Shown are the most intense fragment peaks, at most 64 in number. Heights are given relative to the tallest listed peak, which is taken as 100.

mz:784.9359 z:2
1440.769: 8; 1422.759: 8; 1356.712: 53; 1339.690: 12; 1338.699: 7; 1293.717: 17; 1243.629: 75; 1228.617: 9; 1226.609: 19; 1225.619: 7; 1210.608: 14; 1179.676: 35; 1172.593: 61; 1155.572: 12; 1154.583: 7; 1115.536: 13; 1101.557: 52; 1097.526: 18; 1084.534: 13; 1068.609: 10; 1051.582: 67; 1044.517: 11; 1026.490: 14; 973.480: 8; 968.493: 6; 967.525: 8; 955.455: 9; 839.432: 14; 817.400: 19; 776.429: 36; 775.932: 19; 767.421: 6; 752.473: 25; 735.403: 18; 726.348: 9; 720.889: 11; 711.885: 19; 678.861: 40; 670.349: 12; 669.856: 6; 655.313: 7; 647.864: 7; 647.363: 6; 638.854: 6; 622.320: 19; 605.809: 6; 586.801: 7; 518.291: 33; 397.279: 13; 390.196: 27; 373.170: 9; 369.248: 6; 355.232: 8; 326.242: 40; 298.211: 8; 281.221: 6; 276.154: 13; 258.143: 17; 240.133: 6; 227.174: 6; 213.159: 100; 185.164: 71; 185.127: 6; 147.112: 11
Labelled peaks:
ion	m/z
y1 +K	147.112
y2 +E	276.154
y3 +N	390.196
y4 +K	518.291
y7 +PSD	817.400
y10 +GAR	1101.557
y11 +A	1172.593
y11++	586.801
y12 +A	1243.629
y12++	622.320
y13 +L	1356.712
y13++	678.861
y14++ +L	735.403
b2 +VL	213.159
b3 +L	326.242
b4 +A	397.279
b8	752.473
b11 +PSD	1051.582
b12 +K	1179.676
b13 +N	1293.717
b13++	647.363
b14 +E	1422.759
b14++	711.885
y2-H2O	258.143
y3-NH3	373.170
y10-NH3	1084.534
y11-H2O	1154.583
y11-NH3	1155.572
y12-H2O	1225.619
y12-NH3	1226.609
y13-H2O	1338.699
y13-NH3	1339.690
y13-H2O++	669.856
y13-NH3++	670.349
b13-NH3++	638.854
a2	185.164
parent-H2O++	775.932
parent-NH3++	776.429
internal-LA	185.127
internal-LL	227.174
internal-LLA	298.211
internal-LLAA	369.248
b13++ isotope	647.864
Interpretation: VLLAAGARPSDKNEK (prob. 99%)
Modified residues: none
Chemical formula: C67H117N21O22
Calculated mass: 1567.8682 Da
Precursor error: -7.0 ppm
Matched intensity: 84%
Backbone bonds with an ion: 10 of 14
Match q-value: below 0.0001
Taxon: Flavobacterium johnsoniae
Residues whose order the peaks leave open: G6-R8, P9-D11

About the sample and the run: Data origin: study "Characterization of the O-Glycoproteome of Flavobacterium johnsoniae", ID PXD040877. The biological source of the sample is Flavobacterium johnsoniae UW101. The sample: strain: UW101; material: soluble fraction; extract: SDS-PAGE gel bands, trypsin digest. Proteolytic enzyme: trypsin. Acquired on Orbitrap Fusion Lumos.